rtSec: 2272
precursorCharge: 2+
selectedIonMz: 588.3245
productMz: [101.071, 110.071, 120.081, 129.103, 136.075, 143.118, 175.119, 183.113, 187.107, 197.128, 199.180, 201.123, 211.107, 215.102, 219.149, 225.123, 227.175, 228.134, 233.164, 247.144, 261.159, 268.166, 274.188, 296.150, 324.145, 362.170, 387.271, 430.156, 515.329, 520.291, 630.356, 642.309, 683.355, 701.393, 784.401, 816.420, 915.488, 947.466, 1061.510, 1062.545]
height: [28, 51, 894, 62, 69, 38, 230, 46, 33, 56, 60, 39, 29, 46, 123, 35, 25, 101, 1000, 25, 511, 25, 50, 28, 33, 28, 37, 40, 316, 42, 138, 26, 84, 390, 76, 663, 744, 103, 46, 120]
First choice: LFVDADQIVR
Chance of being right: 0.50
Competing matches: IFVDADQIVR (confidence 0.50)
Ion assignments (top candidate): 101.071 (immonium Q), 120.081 (immonium F), 175.119 (y1), 187.107 (internal VD-CO), 215.102 (internal VD), 219.149 (internal FV-CO), 233.164 (a2), 247.144 (internal FV), 261.159 (b2), 274.188 (y2), 362.170 (internal FVD), 387.271 (y3), 430.156 (internal DADQ), 515.329 (y4), 630.356 (y5), 701.393 (y6), 816.420 (y7), 915.488 (y8)
Likely co-fragmented peptide: INYTYMLTR (2+, m/z 587.80): 228.134 (b2), 520.291 (y4), 683.355 (y5), 784.401 (y6), 947.466 (y7), 1061.510 (y8)

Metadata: organism=Homo sapiens. Recorded for this sample: run type: fraction series; strain: HCCLM3; material: cells; health: hepatocellular carcinoma; method: Q Exactive, data-dependent LC-MS/MS. Which fragmentation method? HCD.